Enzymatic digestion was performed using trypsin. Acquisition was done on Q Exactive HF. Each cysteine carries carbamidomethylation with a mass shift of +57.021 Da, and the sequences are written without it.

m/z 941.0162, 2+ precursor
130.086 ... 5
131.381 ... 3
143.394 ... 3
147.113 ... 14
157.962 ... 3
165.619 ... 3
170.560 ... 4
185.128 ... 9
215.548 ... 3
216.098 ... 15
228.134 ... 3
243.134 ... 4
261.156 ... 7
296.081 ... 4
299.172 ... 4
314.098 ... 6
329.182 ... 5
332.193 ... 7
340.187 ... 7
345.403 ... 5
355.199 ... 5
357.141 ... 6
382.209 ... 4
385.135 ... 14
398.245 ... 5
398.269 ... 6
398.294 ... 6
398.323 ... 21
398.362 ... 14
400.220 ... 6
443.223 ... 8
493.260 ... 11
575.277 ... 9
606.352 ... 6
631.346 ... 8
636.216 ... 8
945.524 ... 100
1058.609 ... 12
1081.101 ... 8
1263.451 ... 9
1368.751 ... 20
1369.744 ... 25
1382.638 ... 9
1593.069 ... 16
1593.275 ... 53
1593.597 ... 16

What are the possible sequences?
  LATNIYFLPIELGTSTK - firm

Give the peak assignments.
945.524: y9+, 1369.744: y12+ isotope, 1368.751: y12+, 147.113: y1+, 1058.609: y10+, 493.260: y5+, 185.128: b2+, 340.187: internal PIE, 400.220: b4+, 606.352: y6+, 329.182: internal TNI, 130.086: y1-NH3+, 382.209: b4-H2O+

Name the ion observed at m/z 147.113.
m/z 147.113 is assigned as y1+, that is, the last residue (K), charge 1+.

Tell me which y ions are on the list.
y1, y5, y6, y9, y10 and y12.

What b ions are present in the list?
b2 and b4.

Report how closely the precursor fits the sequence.
The m/z calculates to 941.0220, so the error is -6.2 ppm.